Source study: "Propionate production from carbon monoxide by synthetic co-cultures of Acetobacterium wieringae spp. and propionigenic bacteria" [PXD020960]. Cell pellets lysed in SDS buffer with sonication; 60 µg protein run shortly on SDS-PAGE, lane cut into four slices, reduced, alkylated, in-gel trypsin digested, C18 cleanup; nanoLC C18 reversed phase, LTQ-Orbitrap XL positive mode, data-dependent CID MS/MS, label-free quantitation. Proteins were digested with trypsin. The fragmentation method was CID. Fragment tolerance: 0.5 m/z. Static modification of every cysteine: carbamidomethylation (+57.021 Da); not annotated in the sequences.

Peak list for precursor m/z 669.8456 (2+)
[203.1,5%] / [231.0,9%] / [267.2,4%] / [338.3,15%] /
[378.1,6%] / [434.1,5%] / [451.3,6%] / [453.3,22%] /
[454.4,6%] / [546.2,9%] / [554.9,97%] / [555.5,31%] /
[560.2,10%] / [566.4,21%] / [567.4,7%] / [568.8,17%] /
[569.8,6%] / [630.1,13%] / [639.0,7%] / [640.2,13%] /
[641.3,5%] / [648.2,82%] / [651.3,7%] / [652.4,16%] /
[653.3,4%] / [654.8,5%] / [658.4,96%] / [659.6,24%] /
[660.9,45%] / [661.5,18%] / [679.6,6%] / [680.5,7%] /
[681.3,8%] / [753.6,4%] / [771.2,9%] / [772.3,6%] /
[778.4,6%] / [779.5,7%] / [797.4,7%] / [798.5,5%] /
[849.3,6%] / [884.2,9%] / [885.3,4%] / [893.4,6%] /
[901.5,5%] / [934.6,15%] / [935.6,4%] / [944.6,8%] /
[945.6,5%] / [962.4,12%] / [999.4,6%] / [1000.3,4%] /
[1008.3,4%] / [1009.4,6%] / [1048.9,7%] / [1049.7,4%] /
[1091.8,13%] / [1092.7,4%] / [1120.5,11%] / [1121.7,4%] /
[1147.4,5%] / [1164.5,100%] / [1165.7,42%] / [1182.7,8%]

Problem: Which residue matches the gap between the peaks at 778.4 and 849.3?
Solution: The separation is 70.9, consistent with alanine (A) at residue mass 71.0.

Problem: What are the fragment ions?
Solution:
  658.4 y6
  554.9 y9^2+ +FFR
  231.0 b2 +TE
  378.1 b3 +F
  681.3 b5 +FR
  778.4 b6 +P
  849.3 b7 +A
  962.4 b8 +L
  1164.5 b10 +SD
  640.2 y6-H2O
  797.4 y7-NH3
  1147.4 b10-NH3
  203.1 a2
  934.6 a8
  944.6 b8-H2O or y8-NH3
  660.9 precursor-H2O^2+
  659.6 y6 iso1
  1165.7 b10 iso1

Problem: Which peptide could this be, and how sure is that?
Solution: TEFFRPALSDR (99%)

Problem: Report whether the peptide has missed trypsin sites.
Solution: Missed cleavages: none.